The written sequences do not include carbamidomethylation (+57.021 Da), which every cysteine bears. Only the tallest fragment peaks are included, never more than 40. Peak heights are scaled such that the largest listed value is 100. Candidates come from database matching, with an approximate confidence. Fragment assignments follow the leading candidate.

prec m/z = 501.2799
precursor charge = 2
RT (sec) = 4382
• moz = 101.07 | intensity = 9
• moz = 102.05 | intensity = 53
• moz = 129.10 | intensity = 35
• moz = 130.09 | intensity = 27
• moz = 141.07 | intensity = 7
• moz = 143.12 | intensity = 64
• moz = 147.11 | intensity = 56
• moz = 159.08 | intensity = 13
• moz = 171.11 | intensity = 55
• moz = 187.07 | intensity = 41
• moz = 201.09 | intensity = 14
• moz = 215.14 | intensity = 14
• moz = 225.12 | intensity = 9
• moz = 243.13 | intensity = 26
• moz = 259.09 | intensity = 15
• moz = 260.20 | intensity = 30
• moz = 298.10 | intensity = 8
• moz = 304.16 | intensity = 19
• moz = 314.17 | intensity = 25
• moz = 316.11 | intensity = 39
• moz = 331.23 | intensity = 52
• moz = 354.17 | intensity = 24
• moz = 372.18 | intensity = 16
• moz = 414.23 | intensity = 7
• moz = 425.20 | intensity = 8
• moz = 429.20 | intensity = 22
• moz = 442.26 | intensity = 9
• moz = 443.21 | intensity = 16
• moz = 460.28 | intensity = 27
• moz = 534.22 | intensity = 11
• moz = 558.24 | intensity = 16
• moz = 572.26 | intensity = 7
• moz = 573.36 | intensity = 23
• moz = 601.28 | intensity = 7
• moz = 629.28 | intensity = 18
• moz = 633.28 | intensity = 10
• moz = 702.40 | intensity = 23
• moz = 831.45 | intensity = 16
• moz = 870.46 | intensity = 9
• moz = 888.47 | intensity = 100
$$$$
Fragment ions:
y1+ 147.11
y2+ 260.20
y4+ 460.28
y5+ 573.36
y6+ 702.40
b2+ 187.07
b4+ 429.20
y1-H2O+ 129.10
y1-NH3+ 130.09
y4-H2O+ 442.26
a2+ 159.08
internal ELA 314.17
internal ELE-H2O 354.17
internal ELE 372.18
internal ELAE 443.21
Imm-E 102.05
Peptide: GELELAELK (confidence 98%)
Modifications: none
Theoretical neutral mass: 1000.5441 Da
Mass error: +1.2 ppm
Matched intensity: 45%
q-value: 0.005
From protein: Exonuclease V (EXO5, Q9H790)
Residues: 190-198
Stretches of unproven order: G1-E2, A6-E7

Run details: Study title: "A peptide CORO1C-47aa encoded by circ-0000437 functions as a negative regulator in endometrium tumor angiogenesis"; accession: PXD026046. The sample was obtained from Homo sapiens. Conditions of this sample: strain: Ishikawa; material: cells; treatment: anti-HA immunoprecipitation. Protease used: trypsin. Fragmentation by HCD; spectra measured on LTQ Orbitrap Elite.